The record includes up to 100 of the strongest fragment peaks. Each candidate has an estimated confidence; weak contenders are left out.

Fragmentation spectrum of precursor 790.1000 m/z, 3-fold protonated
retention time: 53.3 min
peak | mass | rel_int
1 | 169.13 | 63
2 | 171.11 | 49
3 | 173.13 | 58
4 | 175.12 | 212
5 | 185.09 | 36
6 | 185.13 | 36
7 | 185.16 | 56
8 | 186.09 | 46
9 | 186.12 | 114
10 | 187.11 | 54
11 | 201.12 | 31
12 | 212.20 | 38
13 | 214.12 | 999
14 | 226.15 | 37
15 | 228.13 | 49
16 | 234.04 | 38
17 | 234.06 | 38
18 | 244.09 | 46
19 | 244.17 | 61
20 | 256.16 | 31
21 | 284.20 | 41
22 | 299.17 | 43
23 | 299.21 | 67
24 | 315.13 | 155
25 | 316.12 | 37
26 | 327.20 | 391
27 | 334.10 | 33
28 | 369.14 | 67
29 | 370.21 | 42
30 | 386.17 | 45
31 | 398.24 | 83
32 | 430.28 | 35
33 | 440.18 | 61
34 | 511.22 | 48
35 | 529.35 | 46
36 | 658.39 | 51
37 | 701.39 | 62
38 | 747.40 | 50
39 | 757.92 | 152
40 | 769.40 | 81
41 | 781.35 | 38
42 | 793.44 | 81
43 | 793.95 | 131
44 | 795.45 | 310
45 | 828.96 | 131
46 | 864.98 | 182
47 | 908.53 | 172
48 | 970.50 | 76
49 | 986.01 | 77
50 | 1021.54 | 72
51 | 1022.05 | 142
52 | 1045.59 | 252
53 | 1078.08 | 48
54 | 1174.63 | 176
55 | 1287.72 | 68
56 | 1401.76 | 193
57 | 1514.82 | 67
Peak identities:
- 175.12: y1
- 430.28: y4
- 529.35: y5
- 658.39: y6
- 795.45: y7
- 908.53: y8
- 1045.59: y9
- 1174.63: y10
- 1287.72: y11
- 1401.76: y12
- 701.39: y12²⁺
- 1514.82: y13
- 757.92: y13²⁺
- 793.44: y14²⁺
- 828.96: y15²⁺
- 986.01: y18²⁺
- 1021.54: y19²⁺
- 1078.08: y20²⁺
- 214.12: b2
- 327.20: b3
- 398.24: b4
- 186.12: a2
- 299.21: a3
- 171.11: internal VA
- 185.13: internal LA
- 186.09: internal AN
- 228.13: internal LN
- 244.09: internal NE
- 256.16: internal AAL
- 284.20: internal VLA
- 299.17: internal LAN
- 315.13: internal ANE
- 370.21: internal AALN
- 793.95: y14²⁺+i
- 1022.05: y19²⁺+i
Leading candidate: [Carbamyl]-AVLANEAAALNLEHLHEVAALR (confidence 99%)
Mods: carbamylation on the N-terminus
Molecular formula: C103H170N32O32
Calculated mass: 2367.2659 Da
Error: +5.2 ppm
Organism: Homo sapiens
Neutral mass: 2367.278 Da

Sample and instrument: Species of origin: Homo sapiens. Protein cleavage by trypsin. Precursor fragmentation: HCD.